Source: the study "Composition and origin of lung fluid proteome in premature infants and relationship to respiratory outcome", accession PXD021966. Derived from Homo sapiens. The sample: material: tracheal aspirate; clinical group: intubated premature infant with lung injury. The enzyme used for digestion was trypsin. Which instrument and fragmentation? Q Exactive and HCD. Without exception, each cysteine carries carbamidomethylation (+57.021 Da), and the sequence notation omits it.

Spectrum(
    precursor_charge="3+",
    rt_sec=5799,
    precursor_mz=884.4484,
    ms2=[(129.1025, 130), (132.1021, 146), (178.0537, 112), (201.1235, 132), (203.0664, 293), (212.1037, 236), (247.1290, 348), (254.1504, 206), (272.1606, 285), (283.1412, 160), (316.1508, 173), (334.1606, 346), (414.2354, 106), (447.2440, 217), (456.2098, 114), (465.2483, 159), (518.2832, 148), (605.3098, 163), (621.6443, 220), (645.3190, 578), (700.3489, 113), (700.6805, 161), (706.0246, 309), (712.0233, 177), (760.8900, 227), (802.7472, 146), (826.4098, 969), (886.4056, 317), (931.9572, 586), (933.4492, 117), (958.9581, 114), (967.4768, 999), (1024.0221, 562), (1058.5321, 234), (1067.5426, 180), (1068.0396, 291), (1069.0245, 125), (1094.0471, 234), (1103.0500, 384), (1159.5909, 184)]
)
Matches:
* KVADALTNAVAHVDDMPNALSALSDL: 90%
Chemical formula: C113H187N31O40S
Calculated monoisotopic mass: 2650.3272 Da
Error: -1.5 ppm
Cleavages seen: 11 of 25
Measured neutral mass: 2650.323 Da
Order not shown by the fragments: K1-D4, A5-D15, P17-N18
Labelled peaks: b19++ = 967.4768; b16++ = 826.4098; b18++ = 931.9572; b20++ = 1024.0221; b22++ = 1103.0500; y2 = 247.1290; y3 = 334.1606; SD internal = 203.0664; b21++ isotope = 1068.0396; ALS internal = 272.1606; PN internal = 212.1037; b21-H2O++ = 1058.5321; b22-H2O++ = 1094.0471; b15++ = 760.8900; y4 = 447.2440; ALS-H2O internal = 254.1504; b23++ = 1159.5909; b21++ = 1067.5426; y3-H2O = 316.1508; y6 = 605.3098; PNA internal = 283.1412; y5 = 518.2832; y1 = 132.1021; LS internal = 201.1235; b19-NH3++ = 958.9581; b4 = 414.2354